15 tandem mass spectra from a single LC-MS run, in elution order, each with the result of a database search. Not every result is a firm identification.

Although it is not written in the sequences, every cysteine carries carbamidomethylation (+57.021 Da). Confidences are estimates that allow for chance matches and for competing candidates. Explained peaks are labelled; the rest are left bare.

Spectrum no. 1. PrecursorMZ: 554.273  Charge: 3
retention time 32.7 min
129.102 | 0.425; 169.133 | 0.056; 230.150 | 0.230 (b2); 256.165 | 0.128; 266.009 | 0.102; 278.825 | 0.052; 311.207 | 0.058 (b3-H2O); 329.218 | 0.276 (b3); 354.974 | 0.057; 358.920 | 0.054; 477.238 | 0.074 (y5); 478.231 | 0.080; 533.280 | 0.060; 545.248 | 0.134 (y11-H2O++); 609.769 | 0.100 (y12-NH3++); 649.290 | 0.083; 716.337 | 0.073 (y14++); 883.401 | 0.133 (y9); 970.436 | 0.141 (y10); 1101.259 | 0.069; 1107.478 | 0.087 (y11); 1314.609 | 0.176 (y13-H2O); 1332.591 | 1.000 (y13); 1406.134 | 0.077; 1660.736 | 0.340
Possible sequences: {"TKVPQHSGPHDTSGGR": "fairly high"}
Modifications: none | Formula: C68H109N25O24 | Matched intensity: 61% | Source protein: RNA polymerase II subunit A C-terminal domain phosphatase (Ctdp1, A0A0G2K0J7) | Residues: 554-569 | Residues the ladder does not order: T1-K2, P4-Q5, G8-D11, T12-R16

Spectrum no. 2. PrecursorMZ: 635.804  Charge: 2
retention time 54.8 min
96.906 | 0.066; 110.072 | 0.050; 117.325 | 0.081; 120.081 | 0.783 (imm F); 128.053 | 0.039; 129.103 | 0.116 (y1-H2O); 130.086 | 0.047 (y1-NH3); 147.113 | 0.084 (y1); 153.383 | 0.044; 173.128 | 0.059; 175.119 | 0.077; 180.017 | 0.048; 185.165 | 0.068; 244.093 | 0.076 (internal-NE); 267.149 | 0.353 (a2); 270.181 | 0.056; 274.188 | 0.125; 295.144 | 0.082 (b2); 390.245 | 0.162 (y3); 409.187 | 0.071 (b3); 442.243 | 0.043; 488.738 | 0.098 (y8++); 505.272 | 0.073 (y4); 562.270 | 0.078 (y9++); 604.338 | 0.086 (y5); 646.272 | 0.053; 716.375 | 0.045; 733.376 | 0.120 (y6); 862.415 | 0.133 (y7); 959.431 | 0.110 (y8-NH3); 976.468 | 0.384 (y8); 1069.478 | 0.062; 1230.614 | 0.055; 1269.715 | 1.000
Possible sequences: {"FFNEEVDSRK": "high"}
Modifications: none | Formula: C56H83N15O19 | Matched intensity: 59% | Source protein: Complex I assembly factor ACAD9, mitochondrial (Acad9, B1WC61) | Residues: 81-90 | Residues the ladder does not order: S8-R9

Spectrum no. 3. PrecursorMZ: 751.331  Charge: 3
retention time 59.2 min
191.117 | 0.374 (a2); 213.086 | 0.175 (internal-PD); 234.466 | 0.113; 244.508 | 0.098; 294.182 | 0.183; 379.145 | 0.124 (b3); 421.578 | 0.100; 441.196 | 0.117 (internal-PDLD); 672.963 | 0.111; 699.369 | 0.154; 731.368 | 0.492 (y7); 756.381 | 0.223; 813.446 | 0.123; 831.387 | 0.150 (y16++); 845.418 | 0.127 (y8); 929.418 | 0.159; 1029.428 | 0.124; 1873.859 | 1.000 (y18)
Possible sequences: {"AFCPDLDSDNSGKNPNTSQGK": "low"}

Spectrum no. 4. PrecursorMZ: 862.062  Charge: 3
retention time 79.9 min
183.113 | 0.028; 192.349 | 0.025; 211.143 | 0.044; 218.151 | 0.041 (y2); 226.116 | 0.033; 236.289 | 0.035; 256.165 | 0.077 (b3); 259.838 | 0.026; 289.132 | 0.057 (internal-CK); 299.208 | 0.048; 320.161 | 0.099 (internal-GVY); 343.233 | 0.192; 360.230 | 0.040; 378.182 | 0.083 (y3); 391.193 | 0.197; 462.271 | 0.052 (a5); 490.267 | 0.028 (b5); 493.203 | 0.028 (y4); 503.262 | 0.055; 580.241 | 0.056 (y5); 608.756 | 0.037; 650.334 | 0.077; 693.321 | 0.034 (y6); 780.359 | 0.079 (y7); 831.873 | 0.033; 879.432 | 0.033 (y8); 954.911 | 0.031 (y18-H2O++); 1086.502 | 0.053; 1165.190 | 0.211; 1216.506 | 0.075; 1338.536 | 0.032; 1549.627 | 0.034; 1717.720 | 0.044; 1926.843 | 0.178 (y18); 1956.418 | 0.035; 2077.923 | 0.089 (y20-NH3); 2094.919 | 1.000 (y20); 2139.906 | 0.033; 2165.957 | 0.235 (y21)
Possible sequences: {"VGVYAPAPSRDSSESSDVSLSDCKA": "fairly high"}
Modifications: only the fixed ones | Formula: C106H170N30O43S | Matched intensity: 61% | Residues the ladder does not order: V1-V3, P6-A7, P8-D17, K24-A25

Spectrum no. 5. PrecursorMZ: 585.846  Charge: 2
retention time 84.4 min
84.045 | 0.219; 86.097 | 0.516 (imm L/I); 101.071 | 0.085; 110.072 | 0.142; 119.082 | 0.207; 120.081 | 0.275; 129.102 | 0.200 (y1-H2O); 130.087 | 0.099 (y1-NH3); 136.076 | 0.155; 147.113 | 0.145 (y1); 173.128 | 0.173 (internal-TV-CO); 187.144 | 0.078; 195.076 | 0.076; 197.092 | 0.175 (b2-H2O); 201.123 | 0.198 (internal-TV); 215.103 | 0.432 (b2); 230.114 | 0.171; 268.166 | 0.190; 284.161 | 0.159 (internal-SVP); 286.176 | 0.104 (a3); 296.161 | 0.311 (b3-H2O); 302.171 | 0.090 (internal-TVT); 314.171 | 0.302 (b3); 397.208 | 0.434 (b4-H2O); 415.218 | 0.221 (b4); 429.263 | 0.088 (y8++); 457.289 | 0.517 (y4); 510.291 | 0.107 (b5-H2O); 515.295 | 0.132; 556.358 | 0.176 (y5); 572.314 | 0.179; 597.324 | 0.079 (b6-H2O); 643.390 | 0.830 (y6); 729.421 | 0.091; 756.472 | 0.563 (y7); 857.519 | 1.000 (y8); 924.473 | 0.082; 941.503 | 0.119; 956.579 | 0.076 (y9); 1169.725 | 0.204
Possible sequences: {"[+42.0106]-ATVTLSVPGRK": "high"}
Modifications: acetylation on the N-terminus | Formula: C51H91N15O16 | Matched intensity: 74% | Source protein: Myosin heavy chain 14 (Myh14, A0A8I6A9A3) | Residues: 2-12 | Residues the ladder does not order: A1-T2, P8-R10

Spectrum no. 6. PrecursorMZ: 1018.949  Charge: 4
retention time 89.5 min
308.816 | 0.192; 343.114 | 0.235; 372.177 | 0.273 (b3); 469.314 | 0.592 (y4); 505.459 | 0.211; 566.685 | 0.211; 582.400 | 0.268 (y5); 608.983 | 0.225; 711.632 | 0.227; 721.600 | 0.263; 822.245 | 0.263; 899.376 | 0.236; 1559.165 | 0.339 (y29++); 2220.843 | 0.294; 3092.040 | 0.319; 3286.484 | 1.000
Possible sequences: {"EEISEAEPAGGGSSGDGRPPEESTQEMMEEEEEIPKPK": "low"}

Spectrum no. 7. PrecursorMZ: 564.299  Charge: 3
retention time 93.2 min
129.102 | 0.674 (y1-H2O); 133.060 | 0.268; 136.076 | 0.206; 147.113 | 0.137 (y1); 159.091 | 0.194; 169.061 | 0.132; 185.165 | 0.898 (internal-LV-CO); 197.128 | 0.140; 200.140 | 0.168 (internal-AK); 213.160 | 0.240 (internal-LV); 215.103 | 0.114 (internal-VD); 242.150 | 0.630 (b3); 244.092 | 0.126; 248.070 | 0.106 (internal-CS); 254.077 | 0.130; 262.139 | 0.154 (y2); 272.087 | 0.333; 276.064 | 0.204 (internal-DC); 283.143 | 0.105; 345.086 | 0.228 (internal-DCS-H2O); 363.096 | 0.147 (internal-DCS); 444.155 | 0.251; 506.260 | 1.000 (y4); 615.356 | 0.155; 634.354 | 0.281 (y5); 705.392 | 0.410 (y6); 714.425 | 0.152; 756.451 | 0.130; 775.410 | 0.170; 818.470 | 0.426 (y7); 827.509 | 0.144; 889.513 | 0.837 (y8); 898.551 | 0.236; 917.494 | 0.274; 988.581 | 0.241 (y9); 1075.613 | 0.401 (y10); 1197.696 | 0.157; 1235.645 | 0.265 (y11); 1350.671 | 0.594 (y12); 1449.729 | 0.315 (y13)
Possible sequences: {"GALVDCSVALAKPFDK": "high"}
Modifications: only the fixed ones | Formula: C75H123N19O23S | Matched intensity: 72% | Residues the ladder does not order: G1-L3, P13-F14

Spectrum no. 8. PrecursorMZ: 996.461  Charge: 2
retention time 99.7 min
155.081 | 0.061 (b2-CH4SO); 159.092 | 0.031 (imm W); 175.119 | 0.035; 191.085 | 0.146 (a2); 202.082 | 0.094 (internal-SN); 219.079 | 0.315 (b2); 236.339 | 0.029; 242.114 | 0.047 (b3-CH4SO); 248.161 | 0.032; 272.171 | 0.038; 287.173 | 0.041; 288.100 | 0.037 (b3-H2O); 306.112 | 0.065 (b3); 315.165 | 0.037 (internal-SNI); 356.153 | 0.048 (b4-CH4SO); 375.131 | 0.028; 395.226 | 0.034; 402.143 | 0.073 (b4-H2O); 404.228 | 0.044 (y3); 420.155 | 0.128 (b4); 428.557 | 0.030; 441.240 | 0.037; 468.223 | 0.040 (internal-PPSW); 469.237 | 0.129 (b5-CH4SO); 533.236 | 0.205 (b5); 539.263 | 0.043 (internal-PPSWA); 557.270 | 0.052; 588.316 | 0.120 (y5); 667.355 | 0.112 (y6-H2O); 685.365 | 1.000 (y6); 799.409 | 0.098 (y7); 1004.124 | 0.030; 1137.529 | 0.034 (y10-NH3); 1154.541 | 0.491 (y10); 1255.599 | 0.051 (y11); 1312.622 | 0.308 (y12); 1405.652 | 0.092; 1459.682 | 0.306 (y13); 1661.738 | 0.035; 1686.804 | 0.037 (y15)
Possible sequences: {"M[+15.9949]ASNIFGTPEENPPSWAK": "high"}
Modifications: oxidation on M1 | Formula: C88H130N22O29S | Matched intensity: 89% | Source protein: Jupiter microtubule associated homolog 1 (Jpt1, Q6AXU6) | Residues: 47-64 | Residues the ladder does not order: M1-A2, P9-E11, P14-S15, W16-K18

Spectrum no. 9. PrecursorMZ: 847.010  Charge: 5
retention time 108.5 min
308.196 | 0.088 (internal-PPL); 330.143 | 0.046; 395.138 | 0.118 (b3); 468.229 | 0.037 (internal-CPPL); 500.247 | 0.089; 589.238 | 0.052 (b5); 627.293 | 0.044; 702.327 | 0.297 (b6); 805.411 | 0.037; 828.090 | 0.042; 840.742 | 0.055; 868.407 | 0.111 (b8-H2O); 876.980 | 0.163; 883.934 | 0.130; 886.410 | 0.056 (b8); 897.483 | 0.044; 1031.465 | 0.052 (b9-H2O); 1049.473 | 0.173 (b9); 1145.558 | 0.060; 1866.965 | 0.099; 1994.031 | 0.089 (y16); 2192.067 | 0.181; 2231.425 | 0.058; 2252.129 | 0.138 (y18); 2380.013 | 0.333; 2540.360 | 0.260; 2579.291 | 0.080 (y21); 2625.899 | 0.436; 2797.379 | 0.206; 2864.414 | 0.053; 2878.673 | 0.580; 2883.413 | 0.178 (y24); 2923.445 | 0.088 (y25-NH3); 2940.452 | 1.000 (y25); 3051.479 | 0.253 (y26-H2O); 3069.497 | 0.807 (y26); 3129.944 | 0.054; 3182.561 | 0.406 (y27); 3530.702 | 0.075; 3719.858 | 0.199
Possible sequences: {"YACPPLPSYLEGSGCVVEEEKDPQRPLQDVCFHLLK": "fairly high"}
Modifications: only the fixed ones | Formula: C187H288N48O58S3 | Matched intensity: 55% | Source protein: Nuclear pore complex protein Nup98-Nup96 (Nup98, P49793) | Residues: 1461-1496 | Residues the ladder does not order: Y1-C3, P7-S8, S13-C15, V16-E18, K21-K36

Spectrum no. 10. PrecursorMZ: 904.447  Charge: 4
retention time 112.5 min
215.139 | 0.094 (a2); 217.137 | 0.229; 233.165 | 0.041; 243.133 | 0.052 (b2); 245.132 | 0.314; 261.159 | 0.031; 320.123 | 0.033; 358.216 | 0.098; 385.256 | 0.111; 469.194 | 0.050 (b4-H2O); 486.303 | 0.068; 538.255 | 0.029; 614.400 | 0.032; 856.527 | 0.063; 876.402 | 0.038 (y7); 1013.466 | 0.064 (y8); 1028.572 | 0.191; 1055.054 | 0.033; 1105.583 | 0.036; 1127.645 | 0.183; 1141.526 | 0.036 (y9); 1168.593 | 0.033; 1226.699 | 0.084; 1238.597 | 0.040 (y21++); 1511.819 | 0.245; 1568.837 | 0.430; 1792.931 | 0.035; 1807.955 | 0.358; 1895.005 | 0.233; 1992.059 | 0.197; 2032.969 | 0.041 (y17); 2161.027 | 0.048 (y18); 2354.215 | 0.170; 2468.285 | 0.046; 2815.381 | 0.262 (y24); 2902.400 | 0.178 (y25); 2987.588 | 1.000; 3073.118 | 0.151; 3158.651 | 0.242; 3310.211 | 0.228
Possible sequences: {"ELEDLLSPLEESVKEQSGTIYLQHADEEREK": "fairly high"}
Modifications: none | Formula: C155H248N40O59 | Matched intensity: 15% | Source protein: Nuclear pore glycoprotein p62 (Nup62, P17955) | Residues: 405-435 | Residues the ladder does not order: E1-L2, E3-L6, P8-E10, E11-V13, E15-L22, A25-K31
Likely co-fragmented peptide: IMLFTGGPPTQGPGMVVGDELKTPIR [z=3] - b2 = 245.13, b3 = 358.22, y3 = 385.26, y4 = 486.30, y5 = 614.40, y7 = 856.53, y9 = 1028.57, y10 = 1127.65, y14 = 1511.82, y15 = 1568.84, y18 = 1895.01, y19 = 1992.06, y23 = 2354.22

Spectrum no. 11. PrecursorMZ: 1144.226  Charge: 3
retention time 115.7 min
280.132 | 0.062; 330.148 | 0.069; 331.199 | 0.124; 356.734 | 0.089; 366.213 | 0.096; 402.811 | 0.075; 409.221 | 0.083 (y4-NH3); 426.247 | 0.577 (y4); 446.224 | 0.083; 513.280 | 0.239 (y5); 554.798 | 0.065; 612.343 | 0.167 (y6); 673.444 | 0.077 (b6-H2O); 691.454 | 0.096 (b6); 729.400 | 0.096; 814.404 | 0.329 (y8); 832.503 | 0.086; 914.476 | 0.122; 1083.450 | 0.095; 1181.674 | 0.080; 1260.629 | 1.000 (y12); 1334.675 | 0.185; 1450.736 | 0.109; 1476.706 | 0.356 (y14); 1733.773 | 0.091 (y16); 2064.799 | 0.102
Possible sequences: {"ILHTLLASGEDALDFTQESEPSYVSDVSPPGR": "fairly high"}
Modifications: none | Formula: C150H232N38O54 | Matched intensity: 66% | Source protein: Nuclear pore complex protein Nup93 (Nup93, Q66HC5) | Residues: 144-175 | Residues the ladder does not order: I1-L6, A7-T16, Q17-E18, S19-E20, P21-V24, S25-D26, P29-R32

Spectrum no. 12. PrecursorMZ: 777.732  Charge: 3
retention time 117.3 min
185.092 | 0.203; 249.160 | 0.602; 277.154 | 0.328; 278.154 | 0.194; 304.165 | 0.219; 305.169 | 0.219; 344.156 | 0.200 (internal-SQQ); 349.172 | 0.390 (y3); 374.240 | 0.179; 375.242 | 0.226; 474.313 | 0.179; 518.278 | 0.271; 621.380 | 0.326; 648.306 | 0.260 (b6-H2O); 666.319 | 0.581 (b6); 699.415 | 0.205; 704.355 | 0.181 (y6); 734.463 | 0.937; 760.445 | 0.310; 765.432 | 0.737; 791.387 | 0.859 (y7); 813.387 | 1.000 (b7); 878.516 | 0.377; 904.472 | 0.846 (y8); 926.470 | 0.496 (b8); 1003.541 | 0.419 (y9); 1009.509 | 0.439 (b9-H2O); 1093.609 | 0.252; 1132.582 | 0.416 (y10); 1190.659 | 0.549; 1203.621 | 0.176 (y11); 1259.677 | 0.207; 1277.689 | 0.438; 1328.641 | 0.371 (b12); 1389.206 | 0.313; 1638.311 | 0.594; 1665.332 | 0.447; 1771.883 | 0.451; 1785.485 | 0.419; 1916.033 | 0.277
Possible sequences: {"HINDSVFLTTAEVISQQVSDK": "high"}
Modifications: none | Formula: C101H163N27O36 | Matched intensity: 41% | Source protein: NADP-dependent malic enzyme (Me1, P13697) | Residues: 472-492 | Residues the ladder does not order: H1-V6, Q16-V18, S19-K21
Likely co-fragmented peptide: LYSPSQIGAFVLMK [z=2] - b2 = 277.15, y2 = 278.15, y7 = 765.43, y8 = 878.52, y10 = 1093.61, y11 = 1190.66, y12 = 1277.69

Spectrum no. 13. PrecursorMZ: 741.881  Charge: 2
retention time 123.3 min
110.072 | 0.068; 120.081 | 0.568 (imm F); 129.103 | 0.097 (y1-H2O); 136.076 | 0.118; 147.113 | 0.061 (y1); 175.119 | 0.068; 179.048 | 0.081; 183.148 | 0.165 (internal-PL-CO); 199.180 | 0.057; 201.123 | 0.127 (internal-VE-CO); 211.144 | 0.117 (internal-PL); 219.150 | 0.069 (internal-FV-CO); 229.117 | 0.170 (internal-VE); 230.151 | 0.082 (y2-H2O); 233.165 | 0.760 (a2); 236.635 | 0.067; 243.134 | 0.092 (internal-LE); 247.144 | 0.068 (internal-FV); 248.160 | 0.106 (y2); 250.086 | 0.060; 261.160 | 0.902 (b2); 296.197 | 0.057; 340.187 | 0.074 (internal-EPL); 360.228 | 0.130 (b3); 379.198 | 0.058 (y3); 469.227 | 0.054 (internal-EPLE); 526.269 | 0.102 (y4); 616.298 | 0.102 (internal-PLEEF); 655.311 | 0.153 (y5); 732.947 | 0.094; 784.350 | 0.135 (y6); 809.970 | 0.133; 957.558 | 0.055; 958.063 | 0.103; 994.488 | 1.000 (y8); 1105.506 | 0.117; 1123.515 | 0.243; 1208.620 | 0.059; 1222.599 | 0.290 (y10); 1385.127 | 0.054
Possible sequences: {"LFVEPLEEFMTK": "high"}
Modifications: none | Formula: C70H107N13O20S | Matched intensity: 79% | Residues the ladder does not order: L1-F2, P5-L6

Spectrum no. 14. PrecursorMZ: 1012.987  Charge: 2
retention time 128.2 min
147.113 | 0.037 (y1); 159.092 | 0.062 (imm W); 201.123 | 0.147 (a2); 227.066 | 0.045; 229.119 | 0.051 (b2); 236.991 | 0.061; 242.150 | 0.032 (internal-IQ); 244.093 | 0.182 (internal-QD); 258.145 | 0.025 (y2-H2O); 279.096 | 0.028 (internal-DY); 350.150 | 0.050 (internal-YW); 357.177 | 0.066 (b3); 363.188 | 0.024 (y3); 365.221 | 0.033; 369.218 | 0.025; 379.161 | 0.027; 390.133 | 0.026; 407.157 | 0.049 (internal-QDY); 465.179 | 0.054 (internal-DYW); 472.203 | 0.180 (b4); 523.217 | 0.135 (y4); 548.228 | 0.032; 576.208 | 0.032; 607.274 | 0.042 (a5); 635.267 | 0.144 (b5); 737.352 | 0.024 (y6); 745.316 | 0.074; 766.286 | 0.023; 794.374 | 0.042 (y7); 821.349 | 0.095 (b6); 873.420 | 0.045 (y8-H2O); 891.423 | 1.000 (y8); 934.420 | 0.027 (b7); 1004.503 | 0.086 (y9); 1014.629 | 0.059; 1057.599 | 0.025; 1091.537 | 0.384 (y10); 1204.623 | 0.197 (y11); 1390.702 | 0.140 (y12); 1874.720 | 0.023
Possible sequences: {"DIQDYWISLPGTLCSEK": "high"}
Modifications: only the fixed ones | Formula: C90H137N21O30S | Matched intensity: 87% | Source protein: Glypican-1 (Gpc1, P35053) | Residues: 388-404 | Residues the ladder does not order: D1-I2, T12-L13, S15-E16

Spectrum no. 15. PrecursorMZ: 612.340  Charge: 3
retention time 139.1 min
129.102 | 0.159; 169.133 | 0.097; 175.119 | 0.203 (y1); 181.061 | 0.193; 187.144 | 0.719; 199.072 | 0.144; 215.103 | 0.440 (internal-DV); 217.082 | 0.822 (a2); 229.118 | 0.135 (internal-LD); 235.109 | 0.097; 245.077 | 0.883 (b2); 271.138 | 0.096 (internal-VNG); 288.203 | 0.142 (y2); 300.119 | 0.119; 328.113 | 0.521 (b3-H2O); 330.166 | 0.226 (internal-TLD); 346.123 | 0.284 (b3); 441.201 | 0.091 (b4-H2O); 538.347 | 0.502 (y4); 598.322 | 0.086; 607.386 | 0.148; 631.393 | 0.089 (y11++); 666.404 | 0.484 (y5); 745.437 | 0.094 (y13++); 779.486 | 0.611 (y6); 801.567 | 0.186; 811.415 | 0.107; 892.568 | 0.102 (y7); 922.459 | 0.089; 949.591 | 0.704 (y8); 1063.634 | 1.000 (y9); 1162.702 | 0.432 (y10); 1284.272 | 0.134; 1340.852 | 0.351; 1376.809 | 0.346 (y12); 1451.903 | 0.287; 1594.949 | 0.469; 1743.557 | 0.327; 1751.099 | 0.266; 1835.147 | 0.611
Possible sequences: {"DETLDVVNGLLQHILR": "high"}
Modifications: none | Formula: C80H135N23O26 | Matched intensity: 64% | Source protein: 7-methylguanosine phosphate-specific 5'-nucleotidase (Nt5c3b, Q6AYP7) | Residues: 275-290 | Residues the ladder does not order: D1-E2, H13-I14

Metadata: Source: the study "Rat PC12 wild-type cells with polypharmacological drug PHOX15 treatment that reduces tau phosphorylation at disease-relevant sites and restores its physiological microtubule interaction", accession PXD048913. Sample source (organism): Rattus norvegicus. The sample was digested using trypsin. MS/MS acquired on Q Exactive.